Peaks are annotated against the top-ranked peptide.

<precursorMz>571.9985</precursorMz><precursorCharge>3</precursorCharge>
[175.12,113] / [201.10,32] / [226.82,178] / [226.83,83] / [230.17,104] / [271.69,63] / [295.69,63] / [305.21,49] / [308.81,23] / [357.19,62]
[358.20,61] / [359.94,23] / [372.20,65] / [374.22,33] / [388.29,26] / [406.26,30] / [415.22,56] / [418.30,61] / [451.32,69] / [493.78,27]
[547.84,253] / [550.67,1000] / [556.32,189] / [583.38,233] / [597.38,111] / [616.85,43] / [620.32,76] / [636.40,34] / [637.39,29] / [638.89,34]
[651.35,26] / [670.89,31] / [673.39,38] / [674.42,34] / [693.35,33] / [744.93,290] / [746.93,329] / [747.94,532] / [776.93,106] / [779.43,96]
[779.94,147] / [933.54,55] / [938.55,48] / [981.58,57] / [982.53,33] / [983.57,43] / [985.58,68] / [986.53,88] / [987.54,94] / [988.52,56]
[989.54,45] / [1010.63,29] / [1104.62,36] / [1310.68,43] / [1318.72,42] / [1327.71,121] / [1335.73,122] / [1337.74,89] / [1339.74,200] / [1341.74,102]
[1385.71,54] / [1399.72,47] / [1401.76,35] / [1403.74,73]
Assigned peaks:
y1	175.12
tag ion	305.21
y3-17	357.19
y3	374.22
b1	418.30
b4^2+	547.84
precursor-64^3+	550.67
y5-64	556.32
b5^2+	597.38
y5	620.32
b6^2+	670.89
Top hit: [+304.2071]-LEK[+304.2071]DVM[+15.9949]AQR
P(correct): 90%
Mass error: -0.2 ppm
Bonds covered: 5 of 8
Precursor neutral mass: 1712.974 Da
Order not fixed by the main ion series: E2-D4, A7-Q8

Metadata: Proteins were proteolysed with trypsin. Data acquired on Orbitrap Fusion Lumos.